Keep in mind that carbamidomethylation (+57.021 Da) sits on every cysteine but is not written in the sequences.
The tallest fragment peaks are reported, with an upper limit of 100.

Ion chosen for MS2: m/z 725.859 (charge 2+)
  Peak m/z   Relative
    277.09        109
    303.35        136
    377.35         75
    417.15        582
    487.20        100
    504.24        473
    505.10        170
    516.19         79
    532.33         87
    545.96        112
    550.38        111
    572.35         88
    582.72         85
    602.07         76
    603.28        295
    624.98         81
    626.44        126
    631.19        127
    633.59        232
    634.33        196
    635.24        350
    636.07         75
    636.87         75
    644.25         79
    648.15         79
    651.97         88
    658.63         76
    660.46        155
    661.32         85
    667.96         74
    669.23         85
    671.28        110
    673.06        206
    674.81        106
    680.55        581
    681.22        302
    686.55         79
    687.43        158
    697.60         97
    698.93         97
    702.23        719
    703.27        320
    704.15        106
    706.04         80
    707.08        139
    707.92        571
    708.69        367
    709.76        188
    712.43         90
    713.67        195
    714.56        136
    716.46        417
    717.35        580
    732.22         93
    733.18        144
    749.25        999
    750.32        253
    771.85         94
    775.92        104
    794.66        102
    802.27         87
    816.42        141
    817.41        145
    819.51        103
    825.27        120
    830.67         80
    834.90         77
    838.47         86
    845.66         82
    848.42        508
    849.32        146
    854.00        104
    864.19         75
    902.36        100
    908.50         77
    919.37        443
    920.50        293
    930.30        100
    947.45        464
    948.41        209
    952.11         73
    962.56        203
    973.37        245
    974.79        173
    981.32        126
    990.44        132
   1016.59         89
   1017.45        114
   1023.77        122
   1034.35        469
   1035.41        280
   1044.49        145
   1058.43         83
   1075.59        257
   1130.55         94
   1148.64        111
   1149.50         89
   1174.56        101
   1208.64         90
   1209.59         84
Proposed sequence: AIFEAAVNMSNQR, 0.99
Modified residues: none; Elemental formula: C61H99N19O20S; Share of listed intensity explained: 46%; Bond coverage: 7 of 12; Taxon: Ceratopteris richardii; Observed mass: 1449.703 Da; Stretches of unproven order: A1-E4, N11-R13
Explained peaks: 417.15 -> y(3)+; 504.24 -> y(4)+; 505.10 -> y(4)+ isotope; 532.33 -> b(5)+; 603.28 -> b(6)+; 635.24 -> y(5)+; 636.07 -> y(5)+ isotope; 702.23 -> b(7)+; 703.27 -> b(7)+ isotope; 716.46 -> precursor-H2O++; 732.22 -> y(6)-NH3+; 749.25 -> y(6)+; 750.32 -> y(6)+ isotope; 816.42 -> b(8)+; 848.42 -> y(7)+; 849.32 -> y(7)+ isotope; 902.36 -> y(8)-NH3+; 919.37 -> y(8)+; 920.50 -> y(8)+ isotope; 947.45 -> b(9)+; 948.41 -> b(9)+ isotope; 973.37 -> y(9)-NH3+; 990.44 -> y(9)+; 1017.45 -> b(10)-NH3+; 1034.35 -> b(10)+; 1035.41 -> b(10)+ isotope; 1130.55 -> b(11)-H2O+

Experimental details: Taxonomy: Ceratopteris richardii. Frozen fronds powdered, extracted in Tris/NaCl/NP40 buffer, fractionated by SEC (BioSep SEC-s4000), SP3 bead digestion with trypsin, C18 desalting, Orbitrap Fusion data-dependent CID, 75 min gradient. Conditions of this sample: run type: fraction series; material: frond extract; extract: native extract, size exclusion chromatography. Protein digestion was performed with trypsin. The mass spectrometer used for acquisition was Orbitrap Fusion. Low-resolution MS/MS; allow 0.5 m/z on fragment masses.